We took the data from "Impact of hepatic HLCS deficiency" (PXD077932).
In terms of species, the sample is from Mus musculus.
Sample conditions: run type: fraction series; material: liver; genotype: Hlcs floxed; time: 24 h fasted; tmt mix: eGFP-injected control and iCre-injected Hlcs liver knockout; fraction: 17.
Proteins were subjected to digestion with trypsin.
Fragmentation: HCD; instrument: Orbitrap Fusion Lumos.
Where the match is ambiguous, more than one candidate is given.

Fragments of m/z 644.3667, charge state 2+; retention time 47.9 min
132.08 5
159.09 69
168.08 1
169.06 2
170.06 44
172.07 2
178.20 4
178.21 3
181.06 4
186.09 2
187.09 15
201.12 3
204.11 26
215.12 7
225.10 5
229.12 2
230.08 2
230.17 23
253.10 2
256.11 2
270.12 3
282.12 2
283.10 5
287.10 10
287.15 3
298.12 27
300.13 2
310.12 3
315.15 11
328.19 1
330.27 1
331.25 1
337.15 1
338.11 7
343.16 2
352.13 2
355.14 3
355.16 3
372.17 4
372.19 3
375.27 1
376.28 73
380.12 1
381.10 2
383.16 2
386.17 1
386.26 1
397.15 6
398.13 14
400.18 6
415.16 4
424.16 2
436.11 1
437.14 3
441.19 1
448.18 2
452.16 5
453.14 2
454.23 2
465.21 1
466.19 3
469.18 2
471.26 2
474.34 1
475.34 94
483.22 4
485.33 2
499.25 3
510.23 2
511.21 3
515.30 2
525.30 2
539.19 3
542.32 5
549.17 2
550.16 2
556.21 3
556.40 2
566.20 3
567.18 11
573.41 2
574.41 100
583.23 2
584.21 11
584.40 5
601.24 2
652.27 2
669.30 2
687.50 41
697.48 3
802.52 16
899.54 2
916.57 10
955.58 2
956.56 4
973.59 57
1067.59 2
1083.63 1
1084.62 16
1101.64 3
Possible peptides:
1. WQGNDIVVK(tmt) - 0.99
PTMs: a TMT 6/10/11-plex tag on K9
Matched intensity: 70%
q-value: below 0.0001
Protein: Scaffold protein ILK (Ilk, O55222)
Protein positions: 212-220
Species: Mus musculus
Measured neutral mass: 1286.719 Da
Order not fixed by the main ion series: none
Peaks accounted for: 159.09 imm(W), 172.07 internal-GN, 186.09 internal-QG, 201.12 internal-DI-CO, 229.12 internal-DI, 230.08 internal-ND, 230.17 tag ion, 287.10 internal-GND, 287.15 a2, 298.12 b2-NH3, 300.13 internal-QGN, 315.15 b2, 328.19 internal-DIV, 343.16 internal-NDI, 355.14 b3-NH3, 372.17 b3, 376.28 y1, 400.18 internal-GNDI, 415.16 internal-QGND, 469.18 b4-NH3, 475.34 y2, 542.32 y8-H2O 2+, 556.40 y3-H2O, 574.41 y3, 583.23 b5-H2O, 584.21 b5-NH3, 601.24 b5, 687.50 y4, 802.52 y5, 899.54 y6-NH3, 916.57 y6, 955.58 y7-H2O, 956.56 y7-NH3, 973.59 y7, 1083.63 y8-H2O, 1084.62 y8-NH3, 1101.64 y8